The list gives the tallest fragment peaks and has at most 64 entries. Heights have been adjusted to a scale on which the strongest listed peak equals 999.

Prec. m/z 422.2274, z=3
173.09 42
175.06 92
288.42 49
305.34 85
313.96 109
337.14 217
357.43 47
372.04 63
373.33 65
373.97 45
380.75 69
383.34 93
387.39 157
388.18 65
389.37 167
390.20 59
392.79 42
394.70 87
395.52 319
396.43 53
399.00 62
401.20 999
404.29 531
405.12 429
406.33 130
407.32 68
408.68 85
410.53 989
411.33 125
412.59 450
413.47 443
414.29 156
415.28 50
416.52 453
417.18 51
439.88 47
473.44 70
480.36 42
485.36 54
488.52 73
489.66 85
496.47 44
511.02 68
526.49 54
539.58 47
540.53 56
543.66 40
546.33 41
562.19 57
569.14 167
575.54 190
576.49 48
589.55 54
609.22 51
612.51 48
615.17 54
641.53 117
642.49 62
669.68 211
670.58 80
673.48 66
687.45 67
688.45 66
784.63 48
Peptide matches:
- KREEM(+15.99)STVLR - 99%
Mods: oxidation on M5; Chemical formula: C51H93N17O18S; Calculated monoisotopic mass: 1263.6605 Da; Intensity explained: 16%; Backbone bonds with an ion: 6 of 9; Order taken from the database: R2-M5
Fragment ions: y1 (175.06) | y3 (387.39) | y4 (488.52) | y5 (575.54) | y9^2+ (569.14) | b6^2+ (389.37) | b7^2+ (439.88) | b8^2+ (489.66) | parent-H2O^3+ (416.52) | y5 13C (576.49)

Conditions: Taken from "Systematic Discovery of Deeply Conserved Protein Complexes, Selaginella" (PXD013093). Derived from Selaginella moellendorffii. Experimental condition: run type: fraction series; material: green tissue; extract: native protein extract, size exclusion chromatography; fraction: SEC fraction 04. Enzyme: trypsin. Instrument | Orbitrap Fusion Lumos. Fragment tolerance: 0.5 m/z.